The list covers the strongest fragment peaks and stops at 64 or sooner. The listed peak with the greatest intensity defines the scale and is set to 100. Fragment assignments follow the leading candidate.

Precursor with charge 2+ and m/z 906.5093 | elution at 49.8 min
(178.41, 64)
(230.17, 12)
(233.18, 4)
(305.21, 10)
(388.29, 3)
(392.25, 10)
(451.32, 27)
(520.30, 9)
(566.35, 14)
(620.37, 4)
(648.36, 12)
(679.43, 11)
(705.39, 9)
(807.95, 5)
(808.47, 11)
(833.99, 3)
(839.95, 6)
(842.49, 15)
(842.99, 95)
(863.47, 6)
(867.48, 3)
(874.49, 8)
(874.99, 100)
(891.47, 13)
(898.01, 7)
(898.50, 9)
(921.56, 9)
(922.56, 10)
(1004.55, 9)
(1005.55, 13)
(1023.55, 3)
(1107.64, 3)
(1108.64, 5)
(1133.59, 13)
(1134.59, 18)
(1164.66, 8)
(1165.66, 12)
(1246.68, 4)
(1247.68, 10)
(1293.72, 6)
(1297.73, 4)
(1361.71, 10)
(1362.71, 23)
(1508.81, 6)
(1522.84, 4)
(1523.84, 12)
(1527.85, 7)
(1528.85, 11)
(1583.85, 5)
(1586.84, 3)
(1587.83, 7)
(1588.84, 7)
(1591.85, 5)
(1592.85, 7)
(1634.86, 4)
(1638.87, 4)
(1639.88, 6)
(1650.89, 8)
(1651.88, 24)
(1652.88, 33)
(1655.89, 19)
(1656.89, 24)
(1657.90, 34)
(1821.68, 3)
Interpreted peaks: tag ion at 305.21; b1 at 392.25; y1 at 451.32; b2 at 520.30; y2 at 566.35; a3 at 620.37; b3 at 648.36; y3 at 679.43; b4 at 705.39; y4 at 808.47; a5 at 863.47; b5 at 891.47; p-17^2 at 898.01; p-17^2+i at 898.50; y5 at 921.56; y5+i at 922.56; b6 at 1004.55; y6 at 1107.64; b7 at 1133.59; b7+i at 1134.59; y7 at 1164.66; b8 at 1246.68; b9 at 1361.71
Peptide: (tmtpro)-SQQGWLEIDK(tmtpro) (near certain, 99%)
PTMs: a TMTpro tag on the N-terminus and a TMTpro tag on K10; Monoisotopic mass: 1811.0074 Da; Precursor mass error: -1.9 ppm; Intensity explained: 27%; Bond coverage: 9 of 9; Protein's organism: Homo sapiens

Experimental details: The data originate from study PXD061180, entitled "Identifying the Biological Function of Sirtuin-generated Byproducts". The sample was taken from Homo sapiens. Recorded for this sample: strain: HCT116; material: cell lysate; extract: soluble fraction after 48-58 °C heat gradient; multiplexed treatments: water control, O-acetyl-ADP-ribose, ADP-ribose, nicotinamide, NAD, AMP (1 mM each). Digest: trypsin. Fragment spectra were generated by HCD and measured on Orbitrap Fusion Lumos.